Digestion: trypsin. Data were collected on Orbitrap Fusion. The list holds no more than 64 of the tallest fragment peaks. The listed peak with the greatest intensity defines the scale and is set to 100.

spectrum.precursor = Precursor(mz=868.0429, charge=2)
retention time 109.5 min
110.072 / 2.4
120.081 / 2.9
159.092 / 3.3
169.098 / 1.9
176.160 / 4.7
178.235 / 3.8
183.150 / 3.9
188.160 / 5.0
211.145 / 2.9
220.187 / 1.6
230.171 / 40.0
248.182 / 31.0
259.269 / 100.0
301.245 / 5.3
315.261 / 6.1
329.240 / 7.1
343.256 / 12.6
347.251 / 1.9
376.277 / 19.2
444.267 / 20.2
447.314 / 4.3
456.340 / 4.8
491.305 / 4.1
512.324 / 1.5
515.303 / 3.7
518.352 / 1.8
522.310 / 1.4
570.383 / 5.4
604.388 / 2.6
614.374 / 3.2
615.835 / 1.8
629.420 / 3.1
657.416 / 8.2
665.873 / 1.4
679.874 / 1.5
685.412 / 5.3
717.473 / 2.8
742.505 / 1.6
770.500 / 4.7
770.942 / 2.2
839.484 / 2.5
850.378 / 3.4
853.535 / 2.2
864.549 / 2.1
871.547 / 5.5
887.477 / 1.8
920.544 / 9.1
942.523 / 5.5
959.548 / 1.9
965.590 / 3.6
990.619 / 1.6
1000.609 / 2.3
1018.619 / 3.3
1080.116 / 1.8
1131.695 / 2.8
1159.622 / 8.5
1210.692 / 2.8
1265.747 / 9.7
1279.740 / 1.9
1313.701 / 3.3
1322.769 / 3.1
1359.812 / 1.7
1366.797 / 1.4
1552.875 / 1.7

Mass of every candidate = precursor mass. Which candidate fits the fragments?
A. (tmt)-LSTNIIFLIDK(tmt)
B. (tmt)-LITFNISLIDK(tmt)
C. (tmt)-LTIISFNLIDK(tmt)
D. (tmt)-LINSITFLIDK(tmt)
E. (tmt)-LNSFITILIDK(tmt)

D fits best. Matching b and y ions: 10 for A, 10 for B, 8 for C, 16 for D and 8 for E.

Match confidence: 99%
Labelled peaks:
ion	m/z
imm(F)	120.081
intact tag	230.171
a1	315.261
b1	343.256
y1	376.277
b2	456.340
y2	491.305
b3	570.383
y3	604.388
a4	629.420
b4	657.416
y4	717.473
a5	742.505
b5	770.500
b6-H2O	853.535
y5	864.549
b6	871.547
y6	965.590
a7	990.619
b7-H2O	1000.609
b7	1018.619
b8	1131.695
y9	1279.740
b10	1359.812